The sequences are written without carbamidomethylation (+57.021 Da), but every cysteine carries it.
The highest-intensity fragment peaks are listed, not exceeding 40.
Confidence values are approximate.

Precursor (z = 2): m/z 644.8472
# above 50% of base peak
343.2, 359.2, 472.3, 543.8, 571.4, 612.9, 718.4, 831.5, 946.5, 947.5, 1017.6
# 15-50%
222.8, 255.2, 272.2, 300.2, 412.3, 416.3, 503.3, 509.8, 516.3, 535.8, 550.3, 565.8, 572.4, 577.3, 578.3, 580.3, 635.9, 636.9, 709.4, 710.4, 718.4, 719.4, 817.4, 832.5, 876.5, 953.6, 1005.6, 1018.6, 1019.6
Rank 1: TGLADLM[Oxidation]VLRPS, 0.99
Modifications: oxidation on M7; Chemical formula: C55H97N15O18S; Theoretical neutral mass: 1287.6857 Da; Bonds covered: 8 of 11; Protein match: Glucose-signaling factor 2 (GSF2, Q04697); Protein positions: 37-48; Organism: Saccharomyces cerevisiae; Neutral mass: 1287.680 Da; Residues whose order the peaks leave open: T1-G2, M7-V8, P11-S12
Ion assignments: 255.2 is b3-NH3, 272.2 is b3, 343.2 is b4, 359.2 is y3, 416.3 is y7 2+, 472.3 is y4, 543.8 is b10 2+, 565.8 is y10 2+, 571.4 is y5 or b6, 635.9 is prec-H2O 2+, 718.4 is y6, 719.4 is y6 iso1, 817.4 is b8, 831.5 is y7, 832.5 is y7 iso1, 946.5 is y8, 1017.6 is y9, 1018.6 is y9 iso1

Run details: Organism: Saccharomyces cerevisiae. Vacuoles isolated from stationary-phase yeast cells; label-free LC-MS/MS acquired on Orbitrap Eclipse and timsTOF Pro for cross-validation. Sample details: strain: BY4741; material: isolated vacuoles; genotype: wild type; time: stationary phase. The digestion used trypsin. Fragment m/z values are accurate only to about 0.5.